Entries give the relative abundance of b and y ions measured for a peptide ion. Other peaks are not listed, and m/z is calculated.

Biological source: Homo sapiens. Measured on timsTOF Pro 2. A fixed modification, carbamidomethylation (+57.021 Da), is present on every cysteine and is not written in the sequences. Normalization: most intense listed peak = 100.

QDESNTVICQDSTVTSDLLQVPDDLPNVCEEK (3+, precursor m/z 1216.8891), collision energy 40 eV
<pre>
1036.50=100.00 y18(2+)
658.30=99.07 y11(2+)
1218.53=80.18 y10
707.83=78.32 y12(2+)
942.46=62.26 y16(2+)
887.41=61.33 b8
774.33=59.42 b7
675.26=56.59 b6
1542.71=56.59 y13
1478.61=51.90 b13
988.48=50.00 y8
565.23=49.05 y4
1315.58=49.05 y11
875.39=40.58 y7
1438.17=39.62 y25(2+)
1414.65=33.01 y12
</pre>

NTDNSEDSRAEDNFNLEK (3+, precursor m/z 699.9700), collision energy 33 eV
<pre>
661.82=100.00 y11(2+)
719.33=86.62 y12(2+)
532.20=67.53 b5
911.88=63.04 b16(2+)
941.91=54.15 y16(2+)
764.39=51.61 y6
827.37=49.68 y14(2+)
884.39=49.68 y15(2+)
776.27=47.78 b7
445.17=47.14 b4
783.86=45.85 y13(2+)
503.28=45.21 y4
618.30=43.95 y10(2+)
389.24=42.68 y3
879.42=42.04 y7
216.10=31.84 b2
331.12=25.49 b3
650.35=24.21 y5
992.43=22.92 y17(2+)
</pre>

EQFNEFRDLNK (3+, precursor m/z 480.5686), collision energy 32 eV
<pre>
489.27=100.00 y4
590.28=88.13 b9(2+)
374.24=85.55 y3
518.26=80.27 y8(2+)
258.11=78.96 b2
792.44=72.36 y6
921.48=61.87 y7
647.30=34.20 b10(2+)
645.37=15.78 y5
</pre>

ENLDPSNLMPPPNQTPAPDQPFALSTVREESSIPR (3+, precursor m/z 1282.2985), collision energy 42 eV
<pre>
1416.22=100.00 y26(2+)
656.29=56.98 b6
1014.46=54.83 b9
472.20=47.31 b4
1648.76=31.18 b15
</pre>

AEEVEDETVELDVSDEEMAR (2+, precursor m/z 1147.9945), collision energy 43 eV
<pre>
246.16=100.00 y2
750.31=56.93 y6
1392.63=48.61 y12
377.20=35.42 y3
837.34=34.72 y7
1051.44=34.72 y9
558.24=33.33 b5
802.31=32.64 b7
1293.56=29.17 y11
1002.43=28.47 b9
1131.47=27.78 b10
903.36=27.08 b8
635.28=12.50 y5
</pre>

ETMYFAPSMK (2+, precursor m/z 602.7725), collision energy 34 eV
<pre>
533.28=100.00 y5
362.14=62.30 b3
974.45=60.16 y8
462.24=50.73 y4
365.19=33.33 y3
843.41=26.81 y7
680.34=13.77 y6
</pre>

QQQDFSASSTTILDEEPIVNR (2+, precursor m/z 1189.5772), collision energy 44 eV
<pre>
598.37=100.00 y5
647.28=93.90 b5
388.23=89.01 y3
385.18=70.75 b3
727.41=65.87 y6
805.35=62.21 b7
1084.56=46.34 y9
971.48=45.12 y8
1298.70=30.49 y11
</pre>

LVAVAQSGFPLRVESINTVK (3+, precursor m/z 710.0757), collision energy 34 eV
<pre>
873.48=100.00 b9
923.02=84.77 y17(2+)
773.93=70.46 y14(2+)
873.48=68.55 y16(2+)
284.20=63.82 b3
958.53=47.61 y18(2+)
701.91=43.80 y12(2+)
661.39=26.66 y6
</pre>

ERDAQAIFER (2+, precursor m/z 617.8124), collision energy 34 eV
<pre>
472.22=100.00 b4
784.39=84.81 b7
763.41=82.28 y6
600.27=79.74 b5
401.18=78.47 b3
834.45=73.44 y7
949.47=67.09 y8
931.46=65.82 b8
564.31=53.17 y4
1060.51=50.63 b9
671.31=44.31 b6
451.23=27.86 y3
635.35=11.40 y5
</pre>

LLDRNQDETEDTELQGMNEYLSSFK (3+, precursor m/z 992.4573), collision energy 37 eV
<pre>
652.30=100.00 y11(2+)
900.92=95.85 b15(2+)
780.34=76.37 b13(2+)
708.85=72.22 y12(2+)
929.43=70.85 b16(2+)
1060.97=60.40 y18(2+)
836.89=56.93 b14(2+)
855.43=54.88 b7
294.18=53.47 y2
342.20=53.47 b3
744.39=53.47 y6
1175.54=52.10 y10
873.44=50.68 y7
1118.48=49.32 y19(2+)
665.30=48.61 b11(2+)
987.48=48.61 y8
468.25=47.92 y4
715.82=45.83 b12(2+)
945.92=45.83 y16(2+)
581.33=42.36 y5
381.21=41.67 y3
1214.56=37.50 b10
996.45=36.82 y17(2+)
1303.60=36.11 y11
1672.77=34.03 b14
1051.97=31.25 b18(2+)
1116.49=30.57 b19(2+)
994.95=29.17 b17(2+)
1329.59=28.47 b11
823.89=27.78 y14(2+)
984.47=20.84 b8
1431.64=18.75 y24(2+)
1430.64=17.36 b12
1416.68=15.97 y12
1198.02=7.64 b20(2+)
1118.52=6.95 y9
1559.68=6.95 b13
1085.52=6.25 b9
</pre>